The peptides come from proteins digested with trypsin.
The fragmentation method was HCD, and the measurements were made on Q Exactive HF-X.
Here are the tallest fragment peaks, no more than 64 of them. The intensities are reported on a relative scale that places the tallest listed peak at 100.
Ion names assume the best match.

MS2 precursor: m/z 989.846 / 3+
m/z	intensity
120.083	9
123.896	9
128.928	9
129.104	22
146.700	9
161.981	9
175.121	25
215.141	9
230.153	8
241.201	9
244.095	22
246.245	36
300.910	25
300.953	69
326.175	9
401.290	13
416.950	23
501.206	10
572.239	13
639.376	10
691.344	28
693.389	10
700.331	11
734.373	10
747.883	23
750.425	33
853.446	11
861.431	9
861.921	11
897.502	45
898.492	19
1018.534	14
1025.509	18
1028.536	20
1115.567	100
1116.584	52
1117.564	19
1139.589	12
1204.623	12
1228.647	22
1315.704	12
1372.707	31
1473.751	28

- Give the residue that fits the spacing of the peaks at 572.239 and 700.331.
  The gap comes to 128.092. The residue that fits is lysine (K), residue mass 128.095.

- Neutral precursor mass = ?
  Subtract 1.00728 from the m/z and multiply the result by 3: 2966.516 Da.

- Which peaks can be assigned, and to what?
  120.083 [imm(F)] | 175.121 [y1+] | 215.141 [internal-LT] | 244.095 [b2+] | 326.175 [internal-PID] | 401.290 [y3+] | 501.206 [b4+] | 572.239 [b5+] | 691.344 [b12++] | 693.389 [y5+] | 700.331 [b6+] | 747.883 [b13++] | 750.425 [y6+] | 861.431 [b16-H2O++] | 861.921 [b16-NH3++] | 897.502 [y7+] | 1025.509 [b9+] | 1028.536 [y8+] | 1115.567 [y9+] | 1228.647 [y10+] | 1315.704 [y11+] | 1372.707 [y12+] | 1473.751 [y13+]

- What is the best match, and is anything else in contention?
  NEEQAKPIDLENLTGSISMFGYELIR - 99%